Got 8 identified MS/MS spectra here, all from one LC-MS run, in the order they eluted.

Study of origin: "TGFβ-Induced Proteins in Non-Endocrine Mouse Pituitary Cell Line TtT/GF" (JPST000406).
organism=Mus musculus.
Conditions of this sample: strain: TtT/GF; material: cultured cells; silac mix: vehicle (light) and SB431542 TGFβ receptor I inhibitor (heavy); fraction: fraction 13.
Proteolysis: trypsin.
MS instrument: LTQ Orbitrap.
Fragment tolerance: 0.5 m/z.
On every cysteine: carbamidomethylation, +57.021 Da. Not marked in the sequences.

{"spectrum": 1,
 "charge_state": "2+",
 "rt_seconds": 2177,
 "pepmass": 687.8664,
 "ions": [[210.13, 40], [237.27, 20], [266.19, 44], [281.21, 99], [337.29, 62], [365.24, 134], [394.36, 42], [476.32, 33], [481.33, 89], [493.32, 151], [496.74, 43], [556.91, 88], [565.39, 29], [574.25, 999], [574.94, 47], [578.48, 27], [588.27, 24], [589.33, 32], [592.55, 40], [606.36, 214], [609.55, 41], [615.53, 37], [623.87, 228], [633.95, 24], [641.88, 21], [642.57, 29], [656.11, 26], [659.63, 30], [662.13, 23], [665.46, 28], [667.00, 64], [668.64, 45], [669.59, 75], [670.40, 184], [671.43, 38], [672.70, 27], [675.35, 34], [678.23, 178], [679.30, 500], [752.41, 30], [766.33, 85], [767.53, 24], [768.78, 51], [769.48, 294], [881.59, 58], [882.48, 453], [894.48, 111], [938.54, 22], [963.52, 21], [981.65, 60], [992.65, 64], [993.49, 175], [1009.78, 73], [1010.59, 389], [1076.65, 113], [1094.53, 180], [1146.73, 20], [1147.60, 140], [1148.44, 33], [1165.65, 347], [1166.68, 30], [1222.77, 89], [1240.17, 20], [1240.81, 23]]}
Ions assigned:
281.21  y3 +AGK[+6.0201]
394.36  y4 +L
481.33  y5 +S
609.55  y6 +Q
769.48  y7 +C
882.48  y8 +L
1010.59  y9 +Q
1147.60  y10 +H
574.25  y10^2+
623.87  y11^2+ +V
365.24  b4
493.32  b5 +Q
606.36  b6 +L
766.33  b7 +C
894.48  b8 +Q
1094.53  b10 +SL
1165.65  b11 +A
1222.77  b12 +G
752.41  y7-NH3
992.65  y9-H2O
993.49  y9-NH3
476.32  b5-NH3
588.27  b6-H2O
589.33  b6-NH3
963.52  b9-H2O
1076.65  b10-H2O
337.29  a4
578.48  a6
679.30  parent-H2O^2+
767.53  b7 isotope
1148.44  y10 isotope
1166.68  b11 isotope
What it could be: {"GAVHQLCQSLAGK[+6.0201]": 0.99}

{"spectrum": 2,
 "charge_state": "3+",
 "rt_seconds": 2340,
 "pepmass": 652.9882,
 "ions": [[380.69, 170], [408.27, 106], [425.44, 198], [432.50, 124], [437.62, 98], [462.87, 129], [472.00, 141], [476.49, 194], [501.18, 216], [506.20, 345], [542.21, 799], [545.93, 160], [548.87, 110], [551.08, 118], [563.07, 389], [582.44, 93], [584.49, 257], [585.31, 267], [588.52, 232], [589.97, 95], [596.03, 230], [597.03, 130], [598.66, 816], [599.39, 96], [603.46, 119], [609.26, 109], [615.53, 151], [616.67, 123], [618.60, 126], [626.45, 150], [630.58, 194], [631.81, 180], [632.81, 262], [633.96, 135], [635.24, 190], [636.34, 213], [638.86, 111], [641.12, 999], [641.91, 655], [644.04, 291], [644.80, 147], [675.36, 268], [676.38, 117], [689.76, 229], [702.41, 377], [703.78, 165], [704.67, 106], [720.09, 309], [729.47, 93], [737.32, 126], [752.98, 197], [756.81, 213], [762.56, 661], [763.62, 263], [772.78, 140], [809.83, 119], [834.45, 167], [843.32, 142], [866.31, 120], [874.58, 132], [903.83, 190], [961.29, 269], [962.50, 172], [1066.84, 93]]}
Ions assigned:
501.18  y5
588.52  y6 +S
675.36  y7 +S
762.56  y8 +S
702.41  y15^2+
809.83  y17^2+ +QS
425.44  b8^2+
563.07  b11^2+ +FGA
598.66  b12^2+ +A
720.09  b15-H2O^2+
676.38  y7 isotope
763.62  y8 isotope
What it could be: {"LPQQSHSAFGAASSSSGFGK[+6.0201]": 0.99}

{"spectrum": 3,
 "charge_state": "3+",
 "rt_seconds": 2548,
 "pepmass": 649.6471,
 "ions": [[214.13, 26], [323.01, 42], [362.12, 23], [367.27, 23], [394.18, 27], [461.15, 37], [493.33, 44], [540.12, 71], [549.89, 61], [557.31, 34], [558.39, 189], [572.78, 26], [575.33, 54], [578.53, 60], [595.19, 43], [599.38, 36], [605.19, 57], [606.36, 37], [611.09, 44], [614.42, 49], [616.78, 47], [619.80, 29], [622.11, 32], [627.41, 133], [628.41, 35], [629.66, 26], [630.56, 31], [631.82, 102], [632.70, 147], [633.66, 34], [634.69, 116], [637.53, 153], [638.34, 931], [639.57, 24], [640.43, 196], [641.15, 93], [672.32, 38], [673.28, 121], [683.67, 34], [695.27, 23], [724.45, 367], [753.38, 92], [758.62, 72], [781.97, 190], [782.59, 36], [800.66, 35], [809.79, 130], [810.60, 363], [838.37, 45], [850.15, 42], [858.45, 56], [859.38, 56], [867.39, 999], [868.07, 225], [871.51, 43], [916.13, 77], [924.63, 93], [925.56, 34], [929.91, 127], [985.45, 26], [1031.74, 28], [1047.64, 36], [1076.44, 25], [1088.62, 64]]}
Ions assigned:
558.39  y6
758.62  y8 +LS
871.51  y9 +L
1031.74  y10 +C
673.28  y13^2+ +SNL
753.38  y14^2+ +C
781.97  y15^2+ +G
810.60  y16^2+ +G
867.39  y17^2+ +N
924.63  y18^2+ +N
214.13  b2 +VN
1076.44  b10
627.41  y7-H2O
367.27  b4-H2O
672.32  b7-NH3
What it could be: {"VNNGGCSNLCLLSPGGGHK[+6.0201]": 0.99}

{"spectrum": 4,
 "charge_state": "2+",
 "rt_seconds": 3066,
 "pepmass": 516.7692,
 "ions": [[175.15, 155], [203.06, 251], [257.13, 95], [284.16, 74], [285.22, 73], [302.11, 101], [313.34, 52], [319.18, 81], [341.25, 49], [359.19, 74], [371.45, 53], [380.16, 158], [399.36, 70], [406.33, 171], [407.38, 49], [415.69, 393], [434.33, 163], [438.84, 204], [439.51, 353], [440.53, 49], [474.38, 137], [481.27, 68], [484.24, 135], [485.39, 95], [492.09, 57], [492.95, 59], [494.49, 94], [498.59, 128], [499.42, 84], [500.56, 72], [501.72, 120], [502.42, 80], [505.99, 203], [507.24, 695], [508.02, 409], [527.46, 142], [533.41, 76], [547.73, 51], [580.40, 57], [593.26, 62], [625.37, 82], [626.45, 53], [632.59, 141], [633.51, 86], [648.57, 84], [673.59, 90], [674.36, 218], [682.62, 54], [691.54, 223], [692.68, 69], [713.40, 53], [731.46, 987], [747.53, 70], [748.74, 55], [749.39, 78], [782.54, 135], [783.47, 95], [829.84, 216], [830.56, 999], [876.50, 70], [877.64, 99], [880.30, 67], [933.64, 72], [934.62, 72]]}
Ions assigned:
527.46  y5
674.36  y6 +F
731.46  y7 +G
830.56  y8 +V
415.69  y8^2+
481.27  y9^2+ +M
203.06  b2 +AM
302.11  b3 +V
359.19  b4 +G
593.26  b6 +FS
749.39  b8 +GV
880.30  b9 +M
713.40  y7-H2O
341.25  b4-H2O
175.15  a2
What it could be: {"AMVGFSGVMK[+6.0201]": 0.99}

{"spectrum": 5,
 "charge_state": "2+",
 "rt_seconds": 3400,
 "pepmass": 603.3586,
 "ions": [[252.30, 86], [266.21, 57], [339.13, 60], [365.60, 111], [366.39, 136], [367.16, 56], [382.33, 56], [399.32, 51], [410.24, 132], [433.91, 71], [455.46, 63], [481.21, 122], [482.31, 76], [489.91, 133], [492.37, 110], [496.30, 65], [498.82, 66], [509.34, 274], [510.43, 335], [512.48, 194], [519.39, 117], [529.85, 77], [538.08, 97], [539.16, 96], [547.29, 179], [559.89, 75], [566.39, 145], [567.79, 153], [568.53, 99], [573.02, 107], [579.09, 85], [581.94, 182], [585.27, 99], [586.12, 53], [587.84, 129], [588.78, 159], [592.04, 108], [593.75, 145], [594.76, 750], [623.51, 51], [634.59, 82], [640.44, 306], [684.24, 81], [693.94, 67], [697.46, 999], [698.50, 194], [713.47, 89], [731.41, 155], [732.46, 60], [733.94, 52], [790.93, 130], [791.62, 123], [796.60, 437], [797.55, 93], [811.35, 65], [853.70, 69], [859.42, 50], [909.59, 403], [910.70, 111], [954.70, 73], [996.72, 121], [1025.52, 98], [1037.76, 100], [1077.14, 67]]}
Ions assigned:
252.30  y2 +AR[+6.0201]
512.48  y4 +FI
640.44  y5 +Q
697.46  y6 +G
796.60  y7 +V
909.59  y8 +L
455.46  y8^2+
1037.76  y9 +Q
519.39  y9^2+
567.79  y10^2+ +P
410.24  b4
509.34  b5 +V
566.39  b6 +G
954.70  b9 +QFI
1025.52  b10 +A
623.51  y5-NH3
492.37  b5-NH3
382.33  a4
594.76  parent-H2O^2+
698.50  y6 isotope
797.55  y7 isotope
910.70  y8 isotope
What it could be: {"APQLVGQFIAR[+6.0201]": 0.99}

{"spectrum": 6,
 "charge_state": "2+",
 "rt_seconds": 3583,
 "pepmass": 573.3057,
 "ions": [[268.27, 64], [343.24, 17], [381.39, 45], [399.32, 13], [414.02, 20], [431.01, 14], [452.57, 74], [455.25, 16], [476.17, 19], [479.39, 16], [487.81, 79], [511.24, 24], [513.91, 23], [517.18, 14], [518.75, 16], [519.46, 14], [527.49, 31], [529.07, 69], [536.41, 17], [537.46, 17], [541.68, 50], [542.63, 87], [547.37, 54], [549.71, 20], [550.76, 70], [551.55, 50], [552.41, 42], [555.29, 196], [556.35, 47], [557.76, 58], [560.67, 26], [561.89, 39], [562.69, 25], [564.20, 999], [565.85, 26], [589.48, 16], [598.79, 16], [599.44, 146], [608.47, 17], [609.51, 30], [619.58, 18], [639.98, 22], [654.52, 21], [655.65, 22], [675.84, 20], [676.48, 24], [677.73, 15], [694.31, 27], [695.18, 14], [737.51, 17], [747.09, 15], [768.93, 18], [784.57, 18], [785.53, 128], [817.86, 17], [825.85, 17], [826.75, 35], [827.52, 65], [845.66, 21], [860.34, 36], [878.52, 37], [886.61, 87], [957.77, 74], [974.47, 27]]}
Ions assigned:
268.27  y2 +SR[+6.0201]
381.39  y3 +L
599.44  y5 +FA
785.53  y6 +W
886.61  y7 +T
957.77  y8 +A
547.37  b5
694.31  b6 +F
878.52  b8 +AL
676.48  b6-H2O
564.20  parent-H2O^2+
695.18  b6 isotope
What it could be: {"TSATWFALSR[+6.0201]": 0.99}

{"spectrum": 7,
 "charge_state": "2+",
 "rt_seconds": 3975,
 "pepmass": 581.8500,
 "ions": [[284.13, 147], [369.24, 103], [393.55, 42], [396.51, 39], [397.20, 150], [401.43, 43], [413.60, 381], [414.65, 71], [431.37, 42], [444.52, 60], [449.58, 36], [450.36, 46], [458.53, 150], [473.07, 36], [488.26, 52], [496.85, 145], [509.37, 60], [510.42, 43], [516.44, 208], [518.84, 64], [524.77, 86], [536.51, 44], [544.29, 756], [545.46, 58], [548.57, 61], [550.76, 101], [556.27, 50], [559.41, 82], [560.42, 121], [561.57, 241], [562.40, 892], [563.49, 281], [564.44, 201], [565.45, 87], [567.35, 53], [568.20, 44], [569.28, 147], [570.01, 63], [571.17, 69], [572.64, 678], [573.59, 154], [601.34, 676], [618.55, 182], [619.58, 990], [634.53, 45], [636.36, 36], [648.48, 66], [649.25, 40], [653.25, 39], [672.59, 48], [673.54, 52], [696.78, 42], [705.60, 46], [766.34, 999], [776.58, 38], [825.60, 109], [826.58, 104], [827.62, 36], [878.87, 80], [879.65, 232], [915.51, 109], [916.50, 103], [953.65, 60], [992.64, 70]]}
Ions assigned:
562.40  y6
766.34  y8 +FG
496.85  y10^2+ +LL
284.13  b3 +GIL
397.20  b4 +L
544.29  b5 +F
601.34  b6 +G
953.65  b10
369.24  a4
572.64  parent-H2O^2+
545.46  b5 isotope
563.49  y6 isotope
What it could be: {"GILLFGPPGTGK[+6.0201]": 0.99}

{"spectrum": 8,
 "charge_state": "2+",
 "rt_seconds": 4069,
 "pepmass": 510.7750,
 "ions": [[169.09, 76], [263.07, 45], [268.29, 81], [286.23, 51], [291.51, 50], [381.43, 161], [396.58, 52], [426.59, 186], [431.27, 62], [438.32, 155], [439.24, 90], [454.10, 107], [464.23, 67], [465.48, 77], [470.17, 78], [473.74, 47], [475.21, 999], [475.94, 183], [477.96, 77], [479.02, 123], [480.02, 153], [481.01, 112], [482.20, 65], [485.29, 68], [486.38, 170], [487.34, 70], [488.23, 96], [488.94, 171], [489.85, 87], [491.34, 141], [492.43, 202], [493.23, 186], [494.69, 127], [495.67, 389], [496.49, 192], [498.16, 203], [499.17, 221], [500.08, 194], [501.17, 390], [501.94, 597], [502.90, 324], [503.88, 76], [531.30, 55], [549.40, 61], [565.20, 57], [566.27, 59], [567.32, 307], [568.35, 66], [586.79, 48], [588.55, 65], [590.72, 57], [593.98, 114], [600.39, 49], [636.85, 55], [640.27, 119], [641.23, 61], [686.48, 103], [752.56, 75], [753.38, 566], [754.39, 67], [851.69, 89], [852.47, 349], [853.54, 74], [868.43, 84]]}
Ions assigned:
567.32  y4
753.38  y5 +W
852.47  y6 +V
475.21  y7^2+ +P
169.09  b2 +AP
268.29  b3 +V
640.27  b5 +WW
868.43  b7 +PM
501.94  parent-H2O^2+
568.35  y4 isotope
641.23  b5 isotope
754.39  y5 isotope
853.54  y6 isotope
What it could be: {"APVWWPMK[+6.0201]": 0.99}